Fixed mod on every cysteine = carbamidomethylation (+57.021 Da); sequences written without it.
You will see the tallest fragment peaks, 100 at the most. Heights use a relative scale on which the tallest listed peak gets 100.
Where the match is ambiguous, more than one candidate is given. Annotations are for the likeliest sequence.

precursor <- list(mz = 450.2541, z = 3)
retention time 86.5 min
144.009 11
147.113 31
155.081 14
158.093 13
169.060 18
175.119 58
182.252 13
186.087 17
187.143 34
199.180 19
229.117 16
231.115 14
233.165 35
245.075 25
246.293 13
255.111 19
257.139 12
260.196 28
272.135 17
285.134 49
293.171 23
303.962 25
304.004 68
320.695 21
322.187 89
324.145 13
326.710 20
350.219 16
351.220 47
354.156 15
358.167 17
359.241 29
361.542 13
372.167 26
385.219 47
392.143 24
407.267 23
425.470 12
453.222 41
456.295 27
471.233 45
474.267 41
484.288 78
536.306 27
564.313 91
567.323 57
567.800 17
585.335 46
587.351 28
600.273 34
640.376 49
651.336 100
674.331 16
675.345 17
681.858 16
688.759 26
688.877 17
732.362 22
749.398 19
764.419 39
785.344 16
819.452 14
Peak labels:
* 147.113 = y1
* 260.196 = y2
* 407.267 = y3
* 536.306 = y4
* 651.336 = y5
* 764.419 = y6
* 272.135 = b2
* 385.219 = b3
* 484.288 = b4
* 585.335 = b5
* 293.171 = b5^2+
* 255.111 = b2-NH3
* 567.323 = b5-H2O
* 456.295 = a4
* 392.143 = internal DEF
Assignment: DRLVTLDEFLK (99%)
Molecular formula: C61H101N15O19
Monoisotopic mass: 1347.7398 Da
Explained intensity: 31%
Bonds covered: 9 of 10
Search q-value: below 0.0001
Neutral mass: 1347.740 Da
Order not shown by the fragments: D1-R2

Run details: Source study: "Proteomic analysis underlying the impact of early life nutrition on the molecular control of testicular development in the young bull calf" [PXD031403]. Material from Bos taurus was analysed. The sample: material: testes parenchyma. enzyme=trypsin. Tandem mass spectra were obtained on Q Exactive by means of HCD fragmentation.